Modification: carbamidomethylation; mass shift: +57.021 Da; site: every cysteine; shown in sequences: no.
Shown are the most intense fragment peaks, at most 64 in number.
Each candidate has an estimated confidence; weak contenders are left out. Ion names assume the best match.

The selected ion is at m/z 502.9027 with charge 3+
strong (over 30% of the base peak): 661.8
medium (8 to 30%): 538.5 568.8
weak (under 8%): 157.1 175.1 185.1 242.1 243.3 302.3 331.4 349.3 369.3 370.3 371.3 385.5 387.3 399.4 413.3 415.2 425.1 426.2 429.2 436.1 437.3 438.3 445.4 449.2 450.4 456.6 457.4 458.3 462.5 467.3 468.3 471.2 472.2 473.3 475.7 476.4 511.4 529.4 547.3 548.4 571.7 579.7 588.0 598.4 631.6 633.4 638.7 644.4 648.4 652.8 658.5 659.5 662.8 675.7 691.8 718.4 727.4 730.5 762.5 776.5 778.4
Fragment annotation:
661.8 y12++
568.8 y10++
185.1 b2
371.3 b4
242.1 b3
Sequence: ALGEDARDWGSSSR
Chance of being right: 99%
PTMs: none; Elemental formula: C61H95N21O24; Theoretical neutral mass: 1505.6859 Da; Error: +0.3 ppm; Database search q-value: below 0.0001; Observed mass: 1505.686 Da; Residues the ladder does not order: A1-L2, D5-R14

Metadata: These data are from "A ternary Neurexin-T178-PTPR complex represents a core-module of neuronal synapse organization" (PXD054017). The study covers Mus musculus and Rattus norvegicus. Sample details: material: brain membrane fraction; treatment: affinity purification with anti-NRX1A; method: Orbitrap Elite, CID top10. Proteolysis: trypsin. Fragment tolerance: 0.5 m/z.